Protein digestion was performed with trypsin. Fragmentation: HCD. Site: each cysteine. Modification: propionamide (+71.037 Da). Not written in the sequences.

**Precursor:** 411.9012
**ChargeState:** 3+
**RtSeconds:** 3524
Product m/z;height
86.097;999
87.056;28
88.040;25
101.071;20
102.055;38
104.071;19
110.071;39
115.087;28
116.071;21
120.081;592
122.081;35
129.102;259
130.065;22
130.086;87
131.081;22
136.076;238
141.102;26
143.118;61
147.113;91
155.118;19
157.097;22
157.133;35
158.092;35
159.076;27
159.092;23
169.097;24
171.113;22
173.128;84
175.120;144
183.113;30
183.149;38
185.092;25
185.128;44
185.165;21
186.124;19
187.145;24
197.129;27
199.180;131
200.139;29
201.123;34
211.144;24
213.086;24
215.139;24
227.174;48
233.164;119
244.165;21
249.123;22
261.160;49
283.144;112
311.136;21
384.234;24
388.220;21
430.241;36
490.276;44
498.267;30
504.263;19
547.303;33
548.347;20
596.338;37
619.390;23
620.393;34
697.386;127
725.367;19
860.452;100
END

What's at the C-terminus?
Lysine, K.

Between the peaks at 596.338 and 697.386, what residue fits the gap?
For a gap of 101.048, the match is threonine (T), with residue mass 101.048.

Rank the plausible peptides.
ILFYTGKTYK
Match confidence: near certain
Next best: none

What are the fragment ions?
147.113 y1, 596.338 y5, 697.386 y6, 860.452 y7, 504.263 y8^2, 227.174 b2, 129.102 y1-H2O, 130.086 y1-NH3, 261.160 y4-H2O^2, 199.180 a2, 131.081 int TG-CO, 159.076 int TG, 186.124 int GK, 283.144 int FY-CO, 311.136 int FY, 388.220 int TGKT, 86.097 Imm-L/I, 120.081 Imm-F, 136.076 Imm-Y

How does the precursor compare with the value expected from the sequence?
Error +1.0 ppm vs. calculated m/z 411.9008.